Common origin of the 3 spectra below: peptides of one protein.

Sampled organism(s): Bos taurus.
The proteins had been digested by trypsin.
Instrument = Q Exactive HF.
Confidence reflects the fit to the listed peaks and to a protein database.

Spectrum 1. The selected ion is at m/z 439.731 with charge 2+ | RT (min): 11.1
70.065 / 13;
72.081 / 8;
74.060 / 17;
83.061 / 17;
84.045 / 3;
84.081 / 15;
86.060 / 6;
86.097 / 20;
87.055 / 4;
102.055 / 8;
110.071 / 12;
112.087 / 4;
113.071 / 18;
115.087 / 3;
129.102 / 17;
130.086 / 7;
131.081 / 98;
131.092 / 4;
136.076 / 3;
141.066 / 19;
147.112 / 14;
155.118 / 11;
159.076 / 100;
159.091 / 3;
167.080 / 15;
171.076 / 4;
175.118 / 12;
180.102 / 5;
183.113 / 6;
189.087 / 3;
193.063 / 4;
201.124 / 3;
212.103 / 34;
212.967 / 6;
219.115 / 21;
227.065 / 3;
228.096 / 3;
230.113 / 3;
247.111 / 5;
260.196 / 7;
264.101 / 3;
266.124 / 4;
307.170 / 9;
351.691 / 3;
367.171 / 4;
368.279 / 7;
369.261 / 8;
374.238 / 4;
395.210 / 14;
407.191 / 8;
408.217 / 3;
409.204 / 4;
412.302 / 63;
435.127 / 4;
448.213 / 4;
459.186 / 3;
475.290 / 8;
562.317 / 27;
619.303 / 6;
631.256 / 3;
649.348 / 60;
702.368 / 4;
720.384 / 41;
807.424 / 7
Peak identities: 74.060 (imm. T), 84.081 (imm. K-NH3), 86.097 (imm. L/I), 87.055 (imm. N), 129.102 (y1-H2O), 130.086 (y1-NH3), 131.081 (a2), 141.066 (b2-H2O), 147.112 (y1), 159.076 (b2), 171.076 (internal ST-H2O), 189.087 (internal ST), 212.103 (b3-H2O), 230.113 (b3), 260.196 (y2), 351.691 (y7-H2O^2), 374.238 (y3), 395.210 (y8-H2O^2), 475.290 (y4), 562.317 (y5), 649.348 (y6), 702.368 (y7-H2O), 720.384 (y7), 807.424 (y8)
Possible identities:
1) ASASSTNLK - very high

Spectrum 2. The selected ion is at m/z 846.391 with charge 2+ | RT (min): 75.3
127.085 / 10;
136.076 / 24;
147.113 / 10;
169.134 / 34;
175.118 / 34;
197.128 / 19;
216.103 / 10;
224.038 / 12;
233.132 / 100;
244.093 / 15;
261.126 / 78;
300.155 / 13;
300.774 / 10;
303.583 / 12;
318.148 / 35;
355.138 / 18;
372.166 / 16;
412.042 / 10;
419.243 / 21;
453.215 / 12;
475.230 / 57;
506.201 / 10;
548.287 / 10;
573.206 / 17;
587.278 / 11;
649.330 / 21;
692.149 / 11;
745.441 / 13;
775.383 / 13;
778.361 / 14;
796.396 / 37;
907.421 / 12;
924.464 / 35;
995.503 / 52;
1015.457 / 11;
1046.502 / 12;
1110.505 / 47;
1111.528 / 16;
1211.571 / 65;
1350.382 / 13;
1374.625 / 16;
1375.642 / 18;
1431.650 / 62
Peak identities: 136.076 (imm. Y), 175.118 (y1), 197.128 (b2-CH4SO), 233.132 (a2), 261.126 (b2), 318.148 (b3), 419.243 (y3), 548.287 (y4), 649.330 (y5), 796.396 (y6), 907.421 (y7-NH3), 924.464 (y7), 995.503 (y8), 1110.505 (y9), 1211.571 (y10), 1374.625 (y11), 1431.650 (y12)
Possible identities:
1) M(+15.99)LGYTDAQFTELMR - very high

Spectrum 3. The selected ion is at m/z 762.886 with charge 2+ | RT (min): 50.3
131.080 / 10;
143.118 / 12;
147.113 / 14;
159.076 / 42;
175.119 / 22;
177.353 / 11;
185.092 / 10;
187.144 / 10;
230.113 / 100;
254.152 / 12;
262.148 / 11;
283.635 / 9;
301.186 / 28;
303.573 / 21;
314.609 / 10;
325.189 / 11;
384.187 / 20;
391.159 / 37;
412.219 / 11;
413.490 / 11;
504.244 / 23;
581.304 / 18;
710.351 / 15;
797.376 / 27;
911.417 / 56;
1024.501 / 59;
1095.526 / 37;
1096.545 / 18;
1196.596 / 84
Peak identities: 131.080 (a2), 159.076 (b2), 175.119 (y1), 230.113 (b3), 412.219 (b5-H2O), 504.244 (y9-NH3^2), 581.304 (y5), 710.351 (y6), 797.376 (y7), 911.417 (y8), 1024.501 (y9), 1095.526 (y10), 1196.596 (y11)
Possible identities:
1) SAAVTALNSESTFAR - very high

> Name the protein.
Citrate synthase, mitochondrial (CS, Q29RK1).

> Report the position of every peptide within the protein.
ASASSTNLK (26-34), SAAVTALNSESTFAR (169-183), MLGYTDAQFTELMR (243-256).

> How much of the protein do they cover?
Sequence coverage: 38/466 residues, 8%.